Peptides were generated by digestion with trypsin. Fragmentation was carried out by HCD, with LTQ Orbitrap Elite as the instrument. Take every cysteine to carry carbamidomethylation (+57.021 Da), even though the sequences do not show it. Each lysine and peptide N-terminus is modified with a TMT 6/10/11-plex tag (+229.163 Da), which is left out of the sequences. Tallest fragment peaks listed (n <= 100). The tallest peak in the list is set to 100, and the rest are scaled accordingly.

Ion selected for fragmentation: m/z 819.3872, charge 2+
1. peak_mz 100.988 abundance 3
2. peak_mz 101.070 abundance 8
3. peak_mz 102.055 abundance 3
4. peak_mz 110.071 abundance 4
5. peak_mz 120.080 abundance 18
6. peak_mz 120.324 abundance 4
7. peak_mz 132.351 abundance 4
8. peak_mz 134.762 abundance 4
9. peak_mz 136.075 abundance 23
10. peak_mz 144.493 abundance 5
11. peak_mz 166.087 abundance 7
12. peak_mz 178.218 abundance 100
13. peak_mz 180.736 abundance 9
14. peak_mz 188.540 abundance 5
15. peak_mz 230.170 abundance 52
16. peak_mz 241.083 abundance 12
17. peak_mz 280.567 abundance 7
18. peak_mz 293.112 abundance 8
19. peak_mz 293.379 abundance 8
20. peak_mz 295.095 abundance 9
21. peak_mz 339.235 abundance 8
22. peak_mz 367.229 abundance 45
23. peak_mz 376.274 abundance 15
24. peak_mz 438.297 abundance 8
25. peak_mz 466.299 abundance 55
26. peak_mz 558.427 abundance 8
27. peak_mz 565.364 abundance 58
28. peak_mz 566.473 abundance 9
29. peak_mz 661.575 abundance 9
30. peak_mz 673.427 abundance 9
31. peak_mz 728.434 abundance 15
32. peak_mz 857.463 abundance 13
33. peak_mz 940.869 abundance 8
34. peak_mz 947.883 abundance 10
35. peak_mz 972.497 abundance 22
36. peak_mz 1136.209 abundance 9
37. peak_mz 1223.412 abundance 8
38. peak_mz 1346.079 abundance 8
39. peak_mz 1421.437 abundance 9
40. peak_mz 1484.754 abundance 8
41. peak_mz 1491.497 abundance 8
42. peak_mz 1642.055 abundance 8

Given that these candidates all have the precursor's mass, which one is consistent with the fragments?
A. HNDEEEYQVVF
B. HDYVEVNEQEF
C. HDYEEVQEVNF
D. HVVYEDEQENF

HVVYEDEQENF (D). Totals of matched b and y ions: 2 for A, 3 for B, 2 for C and 7 for D.

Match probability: 0.99
Explained peaks:
m/z 166.087: y1
m/z 367.229: b1
m/z 466.299: b2
m/z 565.364: b3
m/z 728.434: b4
m/z 857.463: b5
m/z 972.497: b6
m/z 339.235: a1
m/z 438.297: a2
m/z 293.112: YE internal
m/z 101.070: immonium Q
m/z 102.055: immonium E
m/z 110.071: immonium H
m/z 120.080: immonium F
m/z 136.075: immonium Y
m/z 230.170: intact tag